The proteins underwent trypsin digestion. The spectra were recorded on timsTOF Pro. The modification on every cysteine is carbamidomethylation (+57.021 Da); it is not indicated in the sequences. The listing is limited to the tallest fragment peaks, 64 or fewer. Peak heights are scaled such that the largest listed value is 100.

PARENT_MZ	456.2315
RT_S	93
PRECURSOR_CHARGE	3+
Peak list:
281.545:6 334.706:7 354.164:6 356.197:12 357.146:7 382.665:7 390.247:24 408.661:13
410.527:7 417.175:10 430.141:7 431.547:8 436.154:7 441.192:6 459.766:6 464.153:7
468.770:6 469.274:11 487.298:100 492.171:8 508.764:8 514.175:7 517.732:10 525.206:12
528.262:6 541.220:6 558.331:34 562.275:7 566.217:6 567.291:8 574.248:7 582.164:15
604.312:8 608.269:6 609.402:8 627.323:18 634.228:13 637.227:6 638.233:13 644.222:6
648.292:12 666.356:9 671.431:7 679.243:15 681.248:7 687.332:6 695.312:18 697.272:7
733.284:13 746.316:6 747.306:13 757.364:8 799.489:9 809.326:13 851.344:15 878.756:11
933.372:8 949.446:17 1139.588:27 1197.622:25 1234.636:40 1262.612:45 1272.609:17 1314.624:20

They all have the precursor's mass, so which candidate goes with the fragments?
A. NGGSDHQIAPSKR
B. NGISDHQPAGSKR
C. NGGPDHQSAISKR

Result: A, NGGSDHQIAPSKR.

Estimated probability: 0.99
Matched peaks: 390.25 -> y3; 459.77 -> y8-H2O^2; 468.77 -> y8^2; 487.30 -> y4; 558.33 -> y5; 671.43 -> y6; 679.24 -> b7-NH3; 799.49 -> y7; 1234.64 -> y12-H2O